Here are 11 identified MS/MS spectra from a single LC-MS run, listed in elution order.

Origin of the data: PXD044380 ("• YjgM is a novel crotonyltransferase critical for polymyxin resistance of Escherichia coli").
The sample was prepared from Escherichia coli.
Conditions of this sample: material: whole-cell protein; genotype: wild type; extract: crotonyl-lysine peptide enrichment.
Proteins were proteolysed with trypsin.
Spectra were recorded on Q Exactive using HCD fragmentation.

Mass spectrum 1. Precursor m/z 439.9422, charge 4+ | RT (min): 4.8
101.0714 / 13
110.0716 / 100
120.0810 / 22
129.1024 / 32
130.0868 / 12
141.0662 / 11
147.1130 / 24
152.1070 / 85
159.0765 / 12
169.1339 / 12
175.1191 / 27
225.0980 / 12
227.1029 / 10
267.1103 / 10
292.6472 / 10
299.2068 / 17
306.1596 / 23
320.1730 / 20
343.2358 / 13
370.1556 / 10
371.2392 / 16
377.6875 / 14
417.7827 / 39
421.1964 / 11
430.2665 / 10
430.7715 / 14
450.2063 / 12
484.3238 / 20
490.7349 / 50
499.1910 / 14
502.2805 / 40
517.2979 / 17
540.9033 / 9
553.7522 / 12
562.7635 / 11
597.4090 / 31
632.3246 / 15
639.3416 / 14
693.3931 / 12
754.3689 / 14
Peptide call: M(+15.99)NFSHGSPEDHK(+68.03)MR 99%
Mods: oxidation on M1 and crotonylation on K12
Chemical formula: C73H109N23O24S2
Calculated mass: 1755.7457 Da
Precursor error: -3.4 ppm
Matched intensity: 46%
Cleavages seen: 9 of 13
Taxon: Escherichia coli
Peak annotations:
mz,ion
175.1191,y1
306.1596,y2
502.2805,y3
639.3416,y4
320.1730,y4++
754.3689,y5
377.6875,y5++
490.7349,y7++
562.7635,y9++
421.1964,y10+++
450.2063,y11+++
553.7522,y9-H2O++
225.0980,internal SH
227.1029,internal PE
110.0716,H immonium
120.0810,F immonium

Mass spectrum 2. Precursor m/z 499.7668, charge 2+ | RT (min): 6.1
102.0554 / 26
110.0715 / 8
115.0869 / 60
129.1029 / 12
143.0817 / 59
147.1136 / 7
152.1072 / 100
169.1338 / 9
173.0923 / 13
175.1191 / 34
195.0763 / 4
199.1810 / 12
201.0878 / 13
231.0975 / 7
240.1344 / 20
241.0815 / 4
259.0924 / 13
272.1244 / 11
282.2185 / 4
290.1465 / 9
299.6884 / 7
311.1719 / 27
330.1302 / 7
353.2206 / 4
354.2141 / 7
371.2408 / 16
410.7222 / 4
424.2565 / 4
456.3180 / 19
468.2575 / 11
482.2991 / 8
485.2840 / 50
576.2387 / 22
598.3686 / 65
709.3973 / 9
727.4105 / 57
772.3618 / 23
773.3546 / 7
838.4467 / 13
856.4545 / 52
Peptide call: AAEELNK(+68.03)R 99%
Mods: crotonylation on K7
Chemical formula: C42H71N13O15
Calculated mass: 997.5193 Da
Precursor error: -0.2 ppm
Matched intensity: 67%
Cleavages seen: 6 of 7
Taxon: Escherichia coli
Peak annotations:
mz,ion
175.1191,y1
371.2408,y2
485.2840,y3
598.3686,y4
299.6884,y4++
727.4105,y5
856.4545,y6
143.0817,b2
272.1244,b3
354.2141,y2-NH3
468.2575,y3-NH3
709.3973,y5-H2O
838.4467,y6-H2O
115.0869,a2
173.0923,internal AE-CO
201.0878,internal AE
231.0975,internal EE-CO
241.0815,internal EE-H2O
259.0924,internal EE
311.1719,internal NK(+68.03)
330.1302,internal AEE
424.2565,internal LNK(+68.03)
102.0554,E immonium

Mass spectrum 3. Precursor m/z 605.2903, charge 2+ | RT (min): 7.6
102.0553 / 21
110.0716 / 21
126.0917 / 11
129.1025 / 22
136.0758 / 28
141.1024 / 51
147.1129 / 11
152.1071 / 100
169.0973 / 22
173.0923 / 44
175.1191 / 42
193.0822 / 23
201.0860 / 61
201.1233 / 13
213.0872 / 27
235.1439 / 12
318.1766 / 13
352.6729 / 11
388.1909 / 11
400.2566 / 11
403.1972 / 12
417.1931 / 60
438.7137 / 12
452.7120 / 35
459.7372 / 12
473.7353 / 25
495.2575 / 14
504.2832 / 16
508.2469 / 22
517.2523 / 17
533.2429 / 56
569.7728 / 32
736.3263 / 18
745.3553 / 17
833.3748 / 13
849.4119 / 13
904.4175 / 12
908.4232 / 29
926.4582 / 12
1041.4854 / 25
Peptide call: APDGK(+68.03)THELSS 99%
Mods: crotonylation on K5
Chemical formula: C51H80N14O20
Calculated mass: 1208.5673 Da
Precursor error: -1.1 ppm
Matched intensity: 26%
Cleavages seen: 6 of 10
Taxon: Escherichia coli
Peak annotations:
mz,ion
193.0822,y2
926.4582,y8
1041.4854,y9
569.7728,y10++
169.0973,b2
388.1909,b7++
904.4175,b8
452.7120,b8++
141.1024,a2
102.0553,E immonium
110.0716,H immonium

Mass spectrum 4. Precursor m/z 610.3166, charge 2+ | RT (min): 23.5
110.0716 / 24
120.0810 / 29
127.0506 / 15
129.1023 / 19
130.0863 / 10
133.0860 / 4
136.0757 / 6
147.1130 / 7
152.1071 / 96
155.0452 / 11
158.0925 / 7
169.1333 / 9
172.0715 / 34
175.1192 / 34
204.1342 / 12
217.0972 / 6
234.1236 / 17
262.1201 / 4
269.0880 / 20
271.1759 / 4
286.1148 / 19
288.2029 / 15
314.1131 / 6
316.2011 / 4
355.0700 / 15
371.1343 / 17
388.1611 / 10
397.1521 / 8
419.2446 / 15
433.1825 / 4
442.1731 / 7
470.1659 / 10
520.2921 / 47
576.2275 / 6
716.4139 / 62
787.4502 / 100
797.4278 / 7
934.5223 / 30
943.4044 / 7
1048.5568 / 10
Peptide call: GNNFAK(+68.03)TMLR 99%
Mods: crotonylation on K6
Chemical formula: C53H86N16O15S
Calculated mass: 1218.6179 Da
Precursor error: +0.6 ppm
Matched intensity: 60%
Cleavages seen: 8 of 9
Taxon: Escherichia coli
Peak annotations:
mz,ion
175.1192,y1
288.2029,y2
419.2446,y3
520.2921,y4
716.4139,y5
787.4502,y6
934.5223,y7
1048.5568,y8
172.0715,b2
286.1148,b3
433.1825,b4
158.0925,y1-NH3
271.1759,y2-NH3
155.0452,b2-NH3
269.0880,b3-NH3
234.1236,internal NF-CO
262.1201,internal NF
120.0810,F immonium

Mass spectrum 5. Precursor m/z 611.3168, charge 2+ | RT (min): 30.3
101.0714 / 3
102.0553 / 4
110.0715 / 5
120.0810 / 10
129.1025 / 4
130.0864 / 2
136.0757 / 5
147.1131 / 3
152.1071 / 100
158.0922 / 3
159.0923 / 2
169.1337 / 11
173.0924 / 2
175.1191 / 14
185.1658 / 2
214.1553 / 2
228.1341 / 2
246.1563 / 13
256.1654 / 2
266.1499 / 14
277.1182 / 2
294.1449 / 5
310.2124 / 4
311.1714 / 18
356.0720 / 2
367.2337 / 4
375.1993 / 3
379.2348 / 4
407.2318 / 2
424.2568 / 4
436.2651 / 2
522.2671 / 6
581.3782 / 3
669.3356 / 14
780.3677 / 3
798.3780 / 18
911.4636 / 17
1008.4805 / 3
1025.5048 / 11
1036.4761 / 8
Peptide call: K(+68.03)NIEFFEAR 99%
Mods: crotonylation on K1
Chemical formula: C57H84N14O16
Calculated mass: 1220.6190 Da
Precursor error: +0.1 ppm
Matched intensity: 48%
Cleavages seen: 8 of 8
Taxon: Escherichia coli
Peak annotations:
mz,ion
175.1191,y1
246.1563,y2
375.1993,y3
522.2671,y4
669.3356,y5
798.3780,y6
911.4636,y7
1025.5048,y8
311.1714,b2
424.2568,b3
158.0922,y1-NH3
780.3677,y6-H2O
1008.4805,y8-NH3
294.1449,b2-NH3
407.2318,b3-NH3
169.1337,a1
228.1341,internal NI
277.1182,internal EF
102.0553,E immonium
120.0810,F immonium

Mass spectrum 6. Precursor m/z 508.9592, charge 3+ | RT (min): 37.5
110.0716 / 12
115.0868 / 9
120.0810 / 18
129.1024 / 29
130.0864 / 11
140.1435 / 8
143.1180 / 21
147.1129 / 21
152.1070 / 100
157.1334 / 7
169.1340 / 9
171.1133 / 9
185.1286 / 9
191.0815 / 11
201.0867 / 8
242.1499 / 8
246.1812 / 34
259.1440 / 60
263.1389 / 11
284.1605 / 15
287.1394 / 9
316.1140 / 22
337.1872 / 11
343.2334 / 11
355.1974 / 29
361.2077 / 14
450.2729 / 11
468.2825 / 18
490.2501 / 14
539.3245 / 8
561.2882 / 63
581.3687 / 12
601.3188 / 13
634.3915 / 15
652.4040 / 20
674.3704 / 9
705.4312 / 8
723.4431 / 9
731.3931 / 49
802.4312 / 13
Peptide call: SK(+68.03)AILAAAGIAEDVK 99%
Mods: crotonylation on K2
Chemical formula: C68H117N17O22
Calculated mass: 1523.8559 Da
Precursor error: -0.1 ppm
Matched intensity: 64%
Cleavages seen: 13 of 14
Taxon: Escherichia coli
Peak annotations:
mz,ion
147.1129,y1
246.1812,y2
361.2077,y3
490.2501,y4
561.2882,y5
674.3704,y6
731.3931,y7
802.4312,y8
284.1605,b2
355.1974,b3
468.2825,b4
581.3687,b5
652.4040,b6
723.4431,b7
129.1024,y1-H2O
130.0864,y1-NH3
337.1872,b3-H2O
450.2729,b4-H2O
634.3915,b6-H2O
705.4312,b7-H2O
143.1180,internal GI-CO
157.1334,internal AI-CO
171.1133,internal GI
185.1286,internal AI
201.0867,internal AE
242.1499,internal AGI
316.1140,internal AED

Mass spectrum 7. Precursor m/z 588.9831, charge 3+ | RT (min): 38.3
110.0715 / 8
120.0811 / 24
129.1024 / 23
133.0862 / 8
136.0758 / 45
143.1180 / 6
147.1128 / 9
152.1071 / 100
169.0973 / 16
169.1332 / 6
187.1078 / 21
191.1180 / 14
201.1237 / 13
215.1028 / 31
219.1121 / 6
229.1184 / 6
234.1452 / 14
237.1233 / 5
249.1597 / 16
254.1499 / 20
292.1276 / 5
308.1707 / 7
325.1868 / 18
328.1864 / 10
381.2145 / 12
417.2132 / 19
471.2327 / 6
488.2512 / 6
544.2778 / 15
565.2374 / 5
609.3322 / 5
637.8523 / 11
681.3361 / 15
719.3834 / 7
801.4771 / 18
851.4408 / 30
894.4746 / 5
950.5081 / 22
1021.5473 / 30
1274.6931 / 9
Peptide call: VDLYGK(+68.03)AVGLHYFSK 99%
Mods: crotonylation on K6
Chemical formula: C85H125N19O22
Calculated mass: 1763.9247 Da
Precursor error: +1.6 ppm
Matched intensity: 67%
Cleavages seen: 12 of 14
Taxon: Escherichia coli
Peak annotations:
mz,ion
147.1128,y1
234.1452,y2
381.2145,y3
544.2778,y4
681.3361,y5
851.4408,y7
950.5081,y8
1021.5473,y9
609.3322,y10++
1274.6931,y11
637.8523,y11++
719.3834,y12++
215.1028,b2
328.1864,b3
129.1024,y1-H2O
187.1078,a2
201.1237,internal DL-CO
229.1184,internal DL
254.1499,internal GK(+68.03)
308.1707,internal GLH
325.1868,internal GK(+68.03)A
417.2132,internal YGK(+68.03)
471.2327,internal GLHY
488.2512,internal YGK(+68.03)A
110.0715,H immonium
120.0811,F immonium
136.0758,Y immonium

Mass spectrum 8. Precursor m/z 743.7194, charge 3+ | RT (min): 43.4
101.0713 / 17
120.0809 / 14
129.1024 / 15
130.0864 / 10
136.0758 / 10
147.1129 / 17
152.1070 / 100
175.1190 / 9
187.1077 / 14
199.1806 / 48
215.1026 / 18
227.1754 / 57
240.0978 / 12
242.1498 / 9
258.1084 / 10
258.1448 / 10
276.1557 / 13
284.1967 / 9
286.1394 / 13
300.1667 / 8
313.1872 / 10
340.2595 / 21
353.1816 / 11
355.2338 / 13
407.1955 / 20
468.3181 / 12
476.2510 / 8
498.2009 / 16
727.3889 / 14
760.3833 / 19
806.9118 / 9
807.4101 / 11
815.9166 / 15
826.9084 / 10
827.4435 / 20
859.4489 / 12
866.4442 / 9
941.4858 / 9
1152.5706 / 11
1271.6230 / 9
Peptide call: LAQYIQQVDDK(+68.03)VNQELEK 90%
Mods: crotonylation on K11
Chemical formula: C98H157N25O34
Calculated mass: 2228.1325 Da
Precursor error: +1.7 ppm
Matched intensity: 24%
Cleavages seen: 6 of 17
Taxon: Escherichia coli
Peak annotations:
mz,ion
147.1129,y1
276.1557,y2
760.3833,y6
859.4489,y7
313.1872,b3
476.2510,b4
129.1024,y1-H2O
130.0864,y1-NH3
258.1448,y2-H2O
827.4435,b7-H2O
101.0713,Q immonium
136.0758,Y immonium

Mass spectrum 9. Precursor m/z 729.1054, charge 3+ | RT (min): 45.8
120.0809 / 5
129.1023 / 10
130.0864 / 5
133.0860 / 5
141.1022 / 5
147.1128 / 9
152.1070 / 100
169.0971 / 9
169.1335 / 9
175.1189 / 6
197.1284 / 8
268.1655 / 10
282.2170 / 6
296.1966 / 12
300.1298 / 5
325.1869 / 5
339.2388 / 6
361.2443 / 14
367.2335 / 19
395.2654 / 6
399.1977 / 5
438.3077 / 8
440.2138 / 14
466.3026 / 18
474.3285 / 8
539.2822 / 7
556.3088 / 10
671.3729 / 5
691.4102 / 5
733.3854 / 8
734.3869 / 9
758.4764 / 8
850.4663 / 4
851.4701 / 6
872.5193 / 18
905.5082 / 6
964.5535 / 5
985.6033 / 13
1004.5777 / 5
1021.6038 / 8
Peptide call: APVVVPAGVDVK(+68.03)INGQVITIK 99%
Mods: crotonylation on K12
Chemical formula: C101H173N25O28
Calculated mass: 2184.2882 Da
Precursor error: +2.8 ppm
Matched intensity: 54%
Cleavages seen: 13 of 20
Taxon: Escherichia coli
Peak annotations:
mz,ion
147.1128,y1
361.2443,y3
474.3285,y4
758.4764,y7
872.5193,y8
985.6033,y9
169.0971,b2
268.1655,b3
367.2335,b4
466.3026,b5
691.4102,b8
905.5082,b10
1004.5777,b11
129.1023,y1-H2O
130.0864,y1-NH3
141.1022,a2
339.2388,a4
438.3077,a5
296.1966,internal PVV
300.1298,internal NGQ
325.1869,internal VPAG
395.2654,internal PVVV
399.1977,internal NGQV
440.2138,internal PAGVD
539.2822,internal PAGVDV

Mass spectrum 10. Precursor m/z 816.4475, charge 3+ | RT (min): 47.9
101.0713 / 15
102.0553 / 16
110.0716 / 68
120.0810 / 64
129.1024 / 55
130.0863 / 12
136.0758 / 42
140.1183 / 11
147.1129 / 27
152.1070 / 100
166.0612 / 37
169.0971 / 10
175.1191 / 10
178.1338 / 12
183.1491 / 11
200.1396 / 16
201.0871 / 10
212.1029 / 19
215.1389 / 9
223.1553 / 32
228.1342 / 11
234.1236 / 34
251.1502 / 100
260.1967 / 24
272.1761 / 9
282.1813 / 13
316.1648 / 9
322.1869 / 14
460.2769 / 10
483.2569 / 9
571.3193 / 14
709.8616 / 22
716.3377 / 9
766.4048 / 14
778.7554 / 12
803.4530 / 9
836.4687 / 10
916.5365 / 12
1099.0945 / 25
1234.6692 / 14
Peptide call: LHAEFRPDQGAK(+68.03)ILETLAEIK 90%
Mods: crotonylation on K12
Chemical formula: C111H179N29O33
Calculated mass: 2446.3220 Da
Precursor error: -0.5 ppm
Matched intensity: 58%
Cleavages seen: 9 of 20
Taxon: Escherichia coli
Peak annotations:
mz,ion
147.1129,y1
260.1967,y2
460.2769,y4
803.4530,y7
916.5365,y8
1099.0945,y19++
778.7554,y20+++
251.1502,b2
322.1869,b3
709.8616,b12++
766.4048,b13++
129.1024,y1-H2O
130.0863,y1-NH3
223.1553,a2
201.0871,internal AE
215.1389,internal TL
101.0713,Q immonium
102.0553,E immonium
110.0716,H immonium
120.0810,F immonium

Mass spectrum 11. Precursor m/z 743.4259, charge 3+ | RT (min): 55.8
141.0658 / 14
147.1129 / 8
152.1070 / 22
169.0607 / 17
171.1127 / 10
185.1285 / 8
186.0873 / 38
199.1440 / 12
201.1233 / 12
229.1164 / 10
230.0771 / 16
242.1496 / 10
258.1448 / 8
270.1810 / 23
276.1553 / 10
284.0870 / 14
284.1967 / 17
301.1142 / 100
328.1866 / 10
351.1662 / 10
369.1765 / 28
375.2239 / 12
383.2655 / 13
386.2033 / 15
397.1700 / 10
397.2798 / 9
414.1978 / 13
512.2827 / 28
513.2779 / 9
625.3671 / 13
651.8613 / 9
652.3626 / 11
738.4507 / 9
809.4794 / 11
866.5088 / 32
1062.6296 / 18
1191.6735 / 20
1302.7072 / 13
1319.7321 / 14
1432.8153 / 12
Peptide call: ANDIVVALLQEK(+68.03)GALLHVEK 99%
Mods: crotonylation on K12
Chemical formula: C101H170N26O30
Calculated mass: 2227.2576 Da
Precursor error: -0.8 ppm
Matched intensity: 86%
Cleavages seen: 14 of 19
Taxon: Escherichia coli
Peak annotations:
mz,ion
147.1129,y1
276.1553,y2
375.2239,y3
512.2827,y4
625.3671,y5
738.4507,y6
866.5088,y8
1062.6296,y9
1191.6735,y10
1319.7321,y11
1432.8153,y12
186.0873,b2
301.1142,b3
414.1978,b4
258.1448,y2-H2O
1302.7072,y11-NH3
651.8613,y11-NH3++
169.0607,b2-NH3
284.0870,b3-NH3
397.1700,b4-NH3
386.2033,a4
171.1127,internal VA
185.1285,internal AL
199.1440,internal VV
201.1233,internal DI-CO
229.1164,internal DI
230.0771,internal ND
242.1496,internal LQ
270.1810,internal VVA
284.1967,internal VAL
328.1866,internal DIV
383.2655,internal IVVA
397.2798,internal VALL
652.3626,y11-NH3++ isotope